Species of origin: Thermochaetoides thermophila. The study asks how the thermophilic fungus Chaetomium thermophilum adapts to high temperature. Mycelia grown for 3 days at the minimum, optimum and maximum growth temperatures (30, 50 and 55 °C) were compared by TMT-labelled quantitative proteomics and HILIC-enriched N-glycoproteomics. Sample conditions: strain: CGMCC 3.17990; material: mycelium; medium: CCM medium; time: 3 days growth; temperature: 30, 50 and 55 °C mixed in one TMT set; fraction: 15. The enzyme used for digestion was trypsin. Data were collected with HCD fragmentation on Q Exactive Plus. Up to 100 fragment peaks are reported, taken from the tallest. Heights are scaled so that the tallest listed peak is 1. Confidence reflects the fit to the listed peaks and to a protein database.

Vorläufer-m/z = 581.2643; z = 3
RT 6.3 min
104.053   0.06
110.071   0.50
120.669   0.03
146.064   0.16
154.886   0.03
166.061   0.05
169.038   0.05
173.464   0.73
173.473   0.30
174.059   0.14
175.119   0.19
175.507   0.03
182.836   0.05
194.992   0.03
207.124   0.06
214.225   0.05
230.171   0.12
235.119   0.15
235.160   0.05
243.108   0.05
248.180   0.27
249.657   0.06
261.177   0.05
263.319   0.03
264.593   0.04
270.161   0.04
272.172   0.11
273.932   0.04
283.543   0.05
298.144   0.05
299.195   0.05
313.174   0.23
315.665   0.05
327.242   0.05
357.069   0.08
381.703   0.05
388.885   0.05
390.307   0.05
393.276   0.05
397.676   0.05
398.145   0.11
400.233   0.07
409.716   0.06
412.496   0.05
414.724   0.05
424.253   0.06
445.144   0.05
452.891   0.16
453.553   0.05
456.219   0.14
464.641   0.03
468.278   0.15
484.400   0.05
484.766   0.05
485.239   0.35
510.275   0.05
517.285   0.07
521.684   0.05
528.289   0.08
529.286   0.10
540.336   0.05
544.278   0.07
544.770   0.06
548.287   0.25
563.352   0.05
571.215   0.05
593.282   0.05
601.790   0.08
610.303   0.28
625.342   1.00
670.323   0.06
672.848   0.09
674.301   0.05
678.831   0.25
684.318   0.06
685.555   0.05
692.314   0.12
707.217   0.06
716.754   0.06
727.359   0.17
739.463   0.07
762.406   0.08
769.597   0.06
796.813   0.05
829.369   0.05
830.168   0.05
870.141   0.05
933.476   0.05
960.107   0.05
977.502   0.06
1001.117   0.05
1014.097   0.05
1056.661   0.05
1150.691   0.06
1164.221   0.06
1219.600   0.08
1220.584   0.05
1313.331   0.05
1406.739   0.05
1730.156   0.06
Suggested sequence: (+42.01)-MDPHNQSQHPQQPR - 99%
Modified residues: acetylation on the N-terminus; Calculated monoisotopic mass: 1740.7750 Da; Share of listed intensity explained: 44%; From protein: Core Histone H2A/H2B/H3 domain-containing protein (CTHT_0022520, G0S4E4); Residues: 1-14; Taxon: Chaetomium thermophilum; Observed mass: 1740.771 Da
Peak identities: {"immonium M": 104.053, "immonium H": 110.071, "a_1": 146.064, "b_1": 174.059, "y_1": 175.119, "y_2": 272.172, "y_5(2+)": 313.174, "y_6(2+)": 381.703, "y_3": 400.233, "y_11(3+)": 452.891, "y_12(3+)": 485.239, "y_4": 528.289, "y_9-H2O(2+)": 544.278, "y_9-NH3(2+)": 544.770, "y_10-NH3(2+)": 601.790, "y_10(2+)": 610.303, "y_5": 625.342, "y_11-NH3(2+)": 670.323, "y_11(2+)": 678.831, "internal-PHNQSQ": 692.314, "y_12(2+)": 727.359, "y_6": 762.406, "y_8": 977.502, "y_10": 1219.600}